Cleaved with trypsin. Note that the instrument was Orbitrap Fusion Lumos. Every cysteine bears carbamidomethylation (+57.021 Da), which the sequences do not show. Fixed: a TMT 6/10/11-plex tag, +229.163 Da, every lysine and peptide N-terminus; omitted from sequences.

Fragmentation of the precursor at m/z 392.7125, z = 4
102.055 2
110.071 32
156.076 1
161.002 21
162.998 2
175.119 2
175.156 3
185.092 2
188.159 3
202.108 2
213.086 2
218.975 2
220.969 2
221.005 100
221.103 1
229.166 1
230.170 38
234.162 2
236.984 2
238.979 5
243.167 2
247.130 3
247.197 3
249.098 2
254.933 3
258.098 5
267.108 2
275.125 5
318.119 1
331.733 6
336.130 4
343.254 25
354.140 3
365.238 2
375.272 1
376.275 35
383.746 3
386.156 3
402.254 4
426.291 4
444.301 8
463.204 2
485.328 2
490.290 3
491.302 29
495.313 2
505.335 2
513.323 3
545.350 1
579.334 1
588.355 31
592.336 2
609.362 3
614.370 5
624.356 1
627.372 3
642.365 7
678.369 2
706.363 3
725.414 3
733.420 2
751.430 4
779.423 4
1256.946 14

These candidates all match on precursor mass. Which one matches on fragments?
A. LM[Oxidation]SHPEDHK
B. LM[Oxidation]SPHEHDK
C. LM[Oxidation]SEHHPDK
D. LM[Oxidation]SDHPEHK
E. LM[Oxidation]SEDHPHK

C

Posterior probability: 0.99
Interpreted peaks:
ion	m/z
imm E	102.055
imm H	110.071
cleaved tag	230.170
internal SEH-18	336.130
b1	343.254
internal SEH	354.140
y1	376.275
b2-64	426.291
b2	490.290
y2	491.302
b3-64	513.323
y3	588.355
b4-64	642.365
a4	678.369
b4	706.363
y4	725.414
b5-64	779.423